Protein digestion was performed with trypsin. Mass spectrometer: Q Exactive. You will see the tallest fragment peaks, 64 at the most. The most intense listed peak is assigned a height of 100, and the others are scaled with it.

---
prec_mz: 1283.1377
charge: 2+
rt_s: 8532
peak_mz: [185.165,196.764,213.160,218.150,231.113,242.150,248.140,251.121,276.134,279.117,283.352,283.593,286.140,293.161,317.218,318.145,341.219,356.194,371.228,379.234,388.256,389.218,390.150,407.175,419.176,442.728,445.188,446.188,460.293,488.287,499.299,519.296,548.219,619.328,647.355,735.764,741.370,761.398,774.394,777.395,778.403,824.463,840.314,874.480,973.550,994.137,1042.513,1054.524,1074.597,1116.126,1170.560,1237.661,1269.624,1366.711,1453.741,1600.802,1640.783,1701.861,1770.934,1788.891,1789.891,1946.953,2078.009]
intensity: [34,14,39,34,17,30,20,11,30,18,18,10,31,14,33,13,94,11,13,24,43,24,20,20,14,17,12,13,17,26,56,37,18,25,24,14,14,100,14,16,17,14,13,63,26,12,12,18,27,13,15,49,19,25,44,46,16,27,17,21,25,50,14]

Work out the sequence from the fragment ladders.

The neutral mass of the precursor (m/z 1283.1377, 2+) is 2564.261 Da.

y ladder (C-terminus first), start = water + proton (19.018):
y2 218.150: +199.132 = possibly A + K
y3 317.218: +99.068 = V
y4 388.256: +71.038 = A
y5 519.296: +131.040 = M
y6 647.355: +128.059 = Q
y7 761.398: +114.043 = N
y8 874.480: +113.082 = L/I
y9 973.550: +99.070 = V
y10 1074.597: +101.047 = T
y11 1237.661: +163.064 = Y
y12 1366.711: +129.050 = E
y13 1453.741: +87.030 = S
y14 1600.802: +147.061 = F
y15 1701.861: +101.059 = T
y16 1788.891: +87.030 = S
y18 1946.953: +158.062 = possibly A + S, or G + T
y19 2078.009: +131.056 = M
Whole peptide (MH+) minus the last y ion: 487.26 = a stretch that the mass alone does not identify

b fragments, read from the N-terminus, starting with one proton (1.007):
b2 213.160: +212.153 = possibly L/I + V
b3 341.219: +128.059 = Q
b4 488.287: +147.068 = F
b5 619.328: +131.041 = M
b7 777.395: +158.067 = possibly A + S, or G + T

These singly charged ions give only part of the sequence: <212.153>QFM<158.067>STFSEYTVLNQMAV<199.132>. Mass does not tell L from I, so L stands for either.

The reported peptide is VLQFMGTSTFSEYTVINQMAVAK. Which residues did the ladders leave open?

VL accounts for the 212.153 gap (calc. 212.152).
GT accounts for the 158.067 gap (calc. 158.069).
AK accounts for the 199.132 gap (calc. 199.132).
Total: 2564.265 Da calculated, 2564.261 Da from the precursor.

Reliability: 99%
Marked peaks:
185.17 a2
213.16 b2
218.15 y2
242.15 int LQ
248.14 int QF-CO
251.12 int FM-CO
276.13 int QF
279.12 int FM
317.22 y3
341.22 b3
356.19 int INQ
371.23 y4-NH3
388.26 y4
389.22 int LQF
407.18 int QFM
445.19 int NQMA
460.29 a4
488.29 b4
519.30 y5
619.33 b5
647.36 y6
761.40 y7
777.40 b7
874.48 y8
973.55 y9
1074.60 y10
1237.66 y11
1366.71 y12
1453.74 y13
1600.80 y14
1701.86 y15
1788.89 y16
1789.89 y16+i
1946.95 y18
2078.01 y19